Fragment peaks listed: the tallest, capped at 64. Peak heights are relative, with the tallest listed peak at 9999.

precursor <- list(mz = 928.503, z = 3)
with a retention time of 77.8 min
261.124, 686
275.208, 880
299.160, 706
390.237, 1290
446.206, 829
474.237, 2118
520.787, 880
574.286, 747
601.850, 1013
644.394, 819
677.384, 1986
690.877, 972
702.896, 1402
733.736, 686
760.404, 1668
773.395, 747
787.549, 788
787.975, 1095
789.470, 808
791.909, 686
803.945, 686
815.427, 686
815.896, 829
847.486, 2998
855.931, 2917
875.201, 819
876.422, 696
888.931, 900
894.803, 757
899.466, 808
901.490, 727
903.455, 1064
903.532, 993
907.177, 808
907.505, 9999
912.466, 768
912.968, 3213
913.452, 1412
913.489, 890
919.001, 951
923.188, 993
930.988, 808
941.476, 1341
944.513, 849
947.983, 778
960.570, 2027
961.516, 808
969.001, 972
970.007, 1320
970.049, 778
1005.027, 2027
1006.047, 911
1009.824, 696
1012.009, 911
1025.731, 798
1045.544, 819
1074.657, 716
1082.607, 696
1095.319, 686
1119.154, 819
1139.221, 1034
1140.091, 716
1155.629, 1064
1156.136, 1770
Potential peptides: {"LM[Oxidation]NVFLKDSITTW[Oxidation]EILAVSLSDKK": 0.85}
Taxon: Bos taurus
Precursor neutral mass: 2782.487 Da
Order not fixed by the main ion series: L1-M2, N3-V4, F5-K7, D8-I10, A17-V18, S19-S21
Peak labels:
mz,ion
261.124,b2
275.208,y2
390.237,y3
474.237,b4
601.850,y11++
677.384,y6
702.896,y12++
803.945,y14++
847.486,y8
855.931,b14++
903.455,b15-H2O++
912.466,b15++
960.570,y9
961.516,y17++
969.001,b16++
1045.544,b18-NH3++
1155.629,y20++
1156.136,y20++ 13C

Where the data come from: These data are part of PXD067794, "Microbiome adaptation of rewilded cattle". Sample: Bos taurus. Sample details: material: feces; setting: rewilded free-ranging herd, forest and coastal foraging; extract: microbial cell protein, in-gel tryptic digest. Protease used: trypsin. Run on timsTOF Pro.